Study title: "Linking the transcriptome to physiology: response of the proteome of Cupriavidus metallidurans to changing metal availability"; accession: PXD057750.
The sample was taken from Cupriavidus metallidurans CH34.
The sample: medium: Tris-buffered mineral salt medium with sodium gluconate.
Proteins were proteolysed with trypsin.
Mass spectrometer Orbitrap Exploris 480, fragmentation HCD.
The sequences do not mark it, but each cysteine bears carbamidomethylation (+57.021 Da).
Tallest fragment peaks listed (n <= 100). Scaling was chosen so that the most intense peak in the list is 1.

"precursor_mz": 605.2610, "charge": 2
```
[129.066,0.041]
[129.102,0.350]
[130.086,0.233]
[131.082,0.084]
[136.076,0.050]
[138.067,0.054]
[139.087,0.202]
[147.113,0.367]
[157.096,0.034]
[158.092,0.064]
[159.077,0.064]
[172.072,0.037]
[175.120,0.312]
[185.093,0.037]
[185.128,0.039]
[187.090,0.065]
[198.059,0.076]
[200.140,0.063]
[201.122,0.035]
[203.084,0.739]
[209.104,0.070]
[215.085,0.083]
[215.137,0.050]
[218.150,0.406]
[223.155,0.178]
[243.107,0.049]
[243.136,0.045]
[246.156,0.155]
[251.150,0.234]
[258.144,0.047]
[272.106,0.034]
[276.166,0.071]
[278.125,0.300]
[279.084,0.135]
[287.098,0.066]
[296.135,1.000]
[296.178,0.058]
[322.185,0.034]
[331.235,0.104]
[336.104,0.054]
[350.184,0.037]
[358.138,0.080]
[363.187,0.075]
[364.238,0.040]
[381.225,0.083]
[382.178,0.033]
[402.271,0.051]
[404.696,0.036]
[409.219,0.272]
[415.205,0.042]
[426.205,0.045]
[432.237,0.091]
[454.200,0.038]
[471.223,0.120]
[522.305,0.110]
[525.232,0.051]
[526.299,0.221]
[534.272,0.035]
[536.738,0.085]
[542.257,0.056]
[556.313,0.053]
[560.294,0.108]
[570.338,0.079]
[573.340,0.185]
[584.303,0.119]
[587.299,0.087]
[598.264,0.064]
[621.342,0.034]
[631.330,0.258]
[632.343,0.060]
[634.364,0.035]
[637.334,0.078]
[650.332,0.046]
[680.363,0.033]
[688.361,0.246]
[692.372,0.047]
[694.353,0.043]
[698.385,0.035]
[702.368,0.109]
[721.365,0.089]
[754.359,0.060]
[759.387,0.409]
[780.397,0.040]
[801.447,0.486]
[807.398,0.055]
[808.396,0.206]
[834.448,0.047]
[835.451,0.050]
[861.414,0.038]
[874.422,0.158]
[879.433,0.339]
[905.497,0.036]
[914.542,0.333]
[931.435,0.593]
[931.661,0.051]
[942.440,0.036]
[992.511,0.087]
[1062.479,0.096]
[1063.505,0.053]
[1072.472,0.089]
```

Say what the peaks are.
y1 = 175.120, y2 = 246.156, y3 = 432.237, y4 = 560.294, y5 = 631.330, y6 = 702.368, y7 = 759.387, y8 = 874.422, y9 = 931.435, y10 = 1062.479, b2 = 279.084, b3 = 336.104, y1-NH3 = 158.092, y3-NH3 = 415.205, b2-CH4SO = 215.085, b3-CH4SO = 272.106

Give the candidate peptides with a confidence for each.
M[Oxidation]MGDGAAQWAR (0.95)

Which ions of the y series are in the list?
y1, y2, y3, y4, y5, y6, y7, y8, y9 and y10.

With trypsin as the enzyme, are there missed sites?
Missed cleavages: none.